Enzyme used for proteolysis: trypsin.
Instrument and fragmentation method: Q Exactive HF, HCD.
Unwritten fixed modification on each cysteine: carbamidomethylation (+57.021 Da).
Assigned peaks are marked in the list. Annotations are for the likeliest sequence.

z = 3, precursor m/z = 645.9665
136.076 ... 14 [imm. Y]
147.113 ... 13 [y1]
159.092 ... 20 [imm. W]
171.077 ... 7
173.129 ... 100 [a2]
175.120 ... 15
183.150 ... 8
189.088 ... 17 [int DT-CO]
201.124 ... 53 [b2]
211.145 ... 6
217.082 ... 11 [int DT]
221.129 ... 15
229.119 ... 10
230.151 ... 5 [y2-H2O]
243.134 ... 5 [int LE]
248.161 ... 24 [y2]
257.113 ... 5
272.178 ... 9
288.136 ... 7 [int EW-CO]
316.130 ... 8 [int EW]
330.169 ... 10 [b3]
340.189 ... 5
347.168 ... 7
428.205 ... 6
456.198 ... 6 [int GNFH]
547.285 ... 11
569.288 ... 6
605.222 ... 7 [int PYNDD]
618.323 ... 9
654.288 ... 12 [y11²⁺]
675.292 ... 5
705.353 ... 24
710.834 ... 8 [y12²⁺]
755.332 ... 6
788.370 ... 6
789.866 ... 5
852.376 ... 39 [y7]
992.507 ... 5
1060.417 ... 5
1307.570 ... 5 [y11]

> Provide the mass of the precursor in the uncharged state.
1934.878 Da, found by subtracting 1.00728 from the m/z and multiplying the difference by 3.

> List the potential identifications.
SLEWIGNFHPYNDDTK - 0.99

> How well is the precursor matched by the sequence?
m/z (calc) = 645.9672; error = -1.1 ppm.